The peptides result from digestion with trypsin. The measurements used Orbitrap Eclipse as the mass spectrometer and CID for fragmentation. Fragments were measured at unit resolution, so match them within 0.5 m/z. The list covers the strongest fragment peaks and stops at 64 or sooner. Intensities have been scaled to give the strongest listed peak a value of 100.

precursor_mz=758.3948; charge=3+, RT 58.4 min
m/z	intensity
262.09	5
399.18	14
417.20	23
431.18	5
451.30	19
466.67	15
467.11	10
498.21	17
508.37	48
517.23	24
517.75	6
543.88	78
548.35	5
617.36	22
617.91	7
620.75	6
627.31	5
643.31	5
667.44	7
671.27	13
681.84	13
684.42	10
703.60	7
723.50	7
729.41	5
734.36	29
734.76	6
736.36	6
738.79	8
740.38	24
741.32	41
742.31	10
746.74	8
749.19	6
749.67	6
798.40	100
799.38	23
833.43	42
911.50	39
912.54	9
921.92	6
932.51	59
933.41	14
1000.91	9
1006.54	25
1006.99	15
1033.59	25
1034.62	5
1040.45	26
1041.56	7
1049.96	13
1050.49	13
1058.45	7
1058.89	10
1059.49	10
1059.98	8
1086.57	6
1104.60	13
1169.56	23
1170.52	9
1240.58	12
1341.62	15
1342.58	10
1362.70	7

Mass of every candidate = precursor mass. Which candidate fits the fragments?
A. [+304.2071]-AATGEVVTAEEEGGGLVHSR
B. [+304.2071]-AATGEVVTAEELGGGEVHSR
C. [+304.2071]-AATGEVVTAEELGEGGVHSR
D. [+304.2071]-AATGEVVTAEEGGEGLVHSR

Option B. Matches among the b and y ions: 19 for A, 23 for B, 21 for C and 19 for D.

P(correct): 0.99
Fragment annotation: y8 798.40; b7 932.51; b6 833.43; y7 741.32; y9 911.50; b5 734.36; y10 1040.45; b18++ 1006.54; b8 1033.59; b8++ 517.23; b6++ 417.20; y8 iso1 799.38; y11 1169.56; b10++ 617.36; y4 498.21; y13 1341.62; b7 iso1 933.41; y3 399.18; b19++ 1050.49; y13++ 671.27; b9 1104.60; b11++ 681.84; y12 1240.58; y6 684.42; y13 iso1 1342.58; y7 iso1 742.31; y11 iso1 1170.52; y9 iso1 912.54; b12++ 738.79; b11 1362.70; y10 iso1 1041.56; b9-H2O 1086.57; y12++ 620.75; b3 548.35; y5 627.31; b12-H2O++ 729.41; b8 iso1 1034.62; y2 262.09